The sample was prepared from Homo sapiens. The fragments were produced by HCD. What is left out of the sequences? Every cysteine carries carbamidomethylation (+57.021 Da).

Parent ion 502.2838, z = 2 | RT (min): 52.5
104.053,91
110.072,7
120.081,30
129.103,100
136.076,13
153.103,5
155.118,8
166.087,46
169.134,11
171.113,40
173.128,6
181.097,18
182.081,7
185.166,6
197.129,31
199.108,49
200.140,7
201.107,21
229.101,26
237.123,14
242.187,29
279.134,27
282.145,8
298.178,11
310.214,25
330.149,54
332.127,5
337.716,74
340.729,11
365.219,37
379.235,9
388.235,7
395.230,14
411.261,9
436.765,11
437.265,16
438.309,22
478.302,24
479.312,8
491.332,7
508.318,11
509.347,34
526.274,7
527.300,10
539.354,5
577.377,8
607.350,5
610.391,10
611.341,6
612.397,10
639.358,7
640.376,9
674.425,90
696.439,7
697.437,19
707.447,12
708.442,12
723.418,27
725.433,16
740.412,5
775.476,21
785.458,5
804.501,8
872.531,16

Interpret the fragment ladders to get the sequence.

The precursor's neutral mass is 1002.553 Da, given m/z 502.2838 and charge 2+.

The y-ion series, read from the C-terminus, with a start of 19.018 (water plus a proton):
y1 166.087: +147.069 = F
y2 237.123: +71.036 = A
y3 365.219: +128.096 = K
y4 478.302: +113.083 = L/I
y5 577.377: +99.075 = V
y6 674.425: +97.048 = P
y7 775.476: +101.051 = T
y8 872.531: +97.055 = P
The last y ion falls 131.03 short of MH+, which corresponds to M

b series from the N-terminal end, starting value H+ (1.007):
b2 229.101: +228.094 = a gap (could be D + L/I, or E + V, or M + P, or N + N, in either order)
b3 330.149: +101.048 = T
b5 526.274: +196.125 = a gap (could be P + V, in either order)
b6 639.358: +113.084 = L/I
The last b ion falls 346.19 short of MH+ minus water, which corresponds to a stretch of undetermined residues

The peptide comes out as MPTPVIKAF, calculated mass 1002.557 Da. The masses do not tell L from I, so that choice is not read from the ladders.

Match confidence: 99%
Labelled peaks:
y1+ 166.087
y2+ 237.123
y3+ 365.219
y4+ 478.302
y5+ 577.377
y6+ 674.425
y6++ 337.716
y7+ 775.476
y7++ 388.235
y8+ 872.531
y8++ 436.765
b2+ 229.101
b3+ 330.149
b5+ 526.274
b6+ 639.358
y7-H2O++ 379.235
a2+ 201.107
internal-PV-CO 169.134
internal-PT-CO 171.113
internal-PT-H2O 181.097
internal-PV 197.129
internal-PT 199.108
internal-KA 200.140
internal-IK 242.187
internal-TPV 298.178
internal-PVI 310.214
internal-PTPV 395.230
internal-TPVI 411.261
internal-PVIK 438.309
internal-PTPVI 508.318
internal-PVIKA 509.347
immonium M 104.053
immonium F 120.081